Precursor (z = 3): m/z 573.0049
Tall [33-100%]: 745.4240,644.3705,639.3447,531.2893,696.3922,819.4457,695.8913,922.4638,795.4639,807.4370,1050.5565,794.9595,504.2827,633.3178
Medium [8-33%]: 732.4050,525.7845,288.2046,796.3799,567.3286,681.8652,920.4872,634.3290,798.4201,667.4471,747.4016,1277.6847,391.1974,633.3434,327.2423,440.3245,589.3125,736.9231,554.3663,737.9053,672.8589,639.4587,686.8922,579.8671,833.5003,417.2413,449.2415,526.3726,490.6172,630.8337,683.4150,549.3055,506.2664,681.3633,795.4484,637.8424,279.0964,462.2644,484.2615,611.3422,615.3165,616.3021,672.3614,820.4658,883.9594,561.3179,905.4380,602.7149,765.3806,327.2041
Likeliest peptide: KVVLGGIKDYINEIR
Confidence: 0.99
Molecular formula: C78H133N21O22
Monoisotopic mass: 1715.9934 Da
Mass error: -0.3 ppm
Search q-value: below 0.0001
Residues whose order the peaks leave open: I14-R15
Fragment ions: 279.0964 int(DY), 288.2046 y2+, 327.2041 int(VLGG), 327.2423 b3+, 391.1974 int(YIN), 417.2413 y3+, 440.3245 b4+, 525.7845 y8++, 526.3726 a6+, 531.2893 y4+, 554.3663 b6+, 567.3286 precursor-NH3+++, 630.8337 y11-NH3++, 639.3447 y11++, 639.4587 a7+, 644.3705 y5+, 667.4471 b7+, 686.8922 y12-H2O++, 695.8913 y12++, 696.3922 y12++ iso1, 745.4240 y13++, 794.9595 y14++, 795.4639 y14++ iso1, 807.4370 y6+, 905.4380 y7-NH3+, 922.4638 y7+, 1050.5565 y8+, 1277.6847 y11+

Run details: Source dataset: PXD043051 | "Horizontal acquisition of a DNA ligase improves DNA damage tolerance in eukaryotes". Sampled organism(s): Adineta vaga. Bdelloid rotifer Adineta vaga was exposed to X-ray radiation and its soluble proteome was compared with non-irradiated animals at several times after irradiation. The aim was to find proteins induced by ionizing radiation, such as a horizontally acquired DNA ligase. Recorded for this sample: material: whole animal soluble protein extract. Enzyme: trypsin. Mass spectrometer: timsTOF Pro.